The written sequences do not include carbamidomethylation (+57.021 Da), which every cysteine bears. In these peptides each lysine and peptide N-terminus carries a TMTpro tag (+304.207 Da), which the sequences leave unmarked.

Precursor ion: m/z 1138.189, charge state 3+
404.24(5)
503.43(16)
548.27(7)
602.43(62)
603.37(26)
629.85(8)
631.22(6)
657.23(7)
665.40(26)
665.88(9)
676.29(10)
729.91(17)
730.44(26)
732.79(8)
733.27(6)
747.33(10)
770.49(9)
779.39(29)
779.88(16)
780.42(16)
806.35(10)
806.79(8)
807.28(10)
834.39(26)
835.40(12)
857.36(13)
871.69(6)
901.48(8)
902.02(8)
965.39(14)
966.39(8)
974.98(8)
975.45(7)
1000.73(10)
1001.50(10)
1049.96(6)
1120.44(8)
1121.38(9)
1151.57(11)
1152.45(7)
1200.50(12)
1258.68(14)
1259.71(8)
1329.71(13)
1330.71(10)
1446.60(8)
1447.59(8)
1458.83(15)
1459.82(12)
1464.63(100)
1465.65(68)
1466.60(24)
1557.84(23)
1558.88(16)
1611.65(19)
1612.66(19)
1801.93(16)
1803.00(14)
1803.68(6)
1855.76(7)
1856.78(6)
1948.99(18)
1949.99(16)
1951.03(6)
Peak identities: y4 at 548.27, y5 at 676.29, y6 at 747.33, y7 at 834.39, y8 at 965.39, y10 at 1151.57, y13 at 1464.63, y13++ at 732.79, y14 at 1611.65, y14++ at 806.35, y16 at 1855.76, b1 at 404.24, b2 at 503.43, b3 at 602.43, b5 at 770.49, b6 at 871.69, b7 at 1000.73, b9 at 1258.68, b9++ at 629.85, b10 at 1329.71, b10++ at 665.40, b11 at 1458.83, b11++ at 729.91, b12 at 1557.84, b12++ at 779.39, b14 at 1801.93, b14++ at 901.48, b15 at 1948.99, b15++ at 974.98, y13-H2O or y26-H2O++ at 1446.60, b3 isotope at 603.37, y7 isotope at 835.40, y8 isotope at 966.39, y10 isotope at 1152.45, b9 isotope at 1259.71, b10 isotope at 1330.71, b11 isotope at 1459.82, y13 isotope at 1465.65, b12 isotope at 1558.88, y14 isotope at 1612.66, b14 isotope at 1803.00, y16 isotope at 1856.78, b15 isotope at 1949.99
Matches:
1. VVVPATEEEAEVDEFPTDGEMSAQEEDR | 0.99
Modifications: only the fixed ones
Theoretical neutral mass: 3411.5472 Da
Intensity explained: 77%
Bonds covered: 18 of 27
From protein: Pescadillo homolog (PES1, O00541)
Protein positions: 286-313
Measured neutral mass: 3411.545 Da

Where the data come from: The origin of the sample is Homo sapiens. Conditions of this sample: strain: Ramos; material: cells; extract: streptavidin enrichment of probe-labelled proteins (protein-directed ABPP); method: TMT multiplex, MS3, Orbitrap; multiplexed conditions: DMSO or competitors FWG-1A, FWG-1B, FWG-2A, FWG-2B (50 µM, 3 h) followed by alkyne probes FWG-3A, FWG-3B, FWG-4A, FWG-4B (10 µM, 1 h); fraction: 03. Enzyme used for proteolysis: trypsin. Spectra were acquired by CID fragmentation. Expect fragment mass errors of up to 0.5 m/z.